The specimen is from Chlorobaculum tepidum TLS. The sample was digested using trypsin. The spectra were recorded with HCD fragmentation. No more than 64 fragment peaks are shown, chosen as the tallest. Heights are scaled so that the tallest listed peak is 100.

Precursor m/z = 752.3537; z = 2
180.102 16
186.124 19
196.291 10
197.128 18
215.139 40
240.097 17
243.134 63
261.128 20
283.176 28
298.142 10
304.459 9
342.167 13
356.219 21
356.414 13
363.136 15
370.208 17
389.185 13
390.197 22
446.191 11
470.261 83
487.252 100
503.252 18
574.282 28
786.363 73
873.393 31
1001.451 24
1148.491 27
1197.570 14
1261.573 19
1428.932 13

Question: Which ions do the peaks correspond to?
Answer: internal GK (186.124); a2 (215.139); b2 (243.134); internal LM(+15.99) (261.128); internal PGK (283.176); b3 (356.219); internal M(+15.99)QS (363.136); internal SPGK (370.208); internal LM(+15.99)Q (389.185); y4 (390.197); y5 (487.252); b4 (503.252); y6 (574.282); y8 (786.363); y9 (873.393); y10 (1001.451); y11 (1148.491); y12-CH4SO (1197.570); y12 (1261.573)

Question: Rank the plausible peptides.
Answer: IELM(+15.99)QSPDSPGKGE (prob. 99%)

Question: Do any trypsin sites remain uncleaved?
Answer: The peptide has 1, after K12.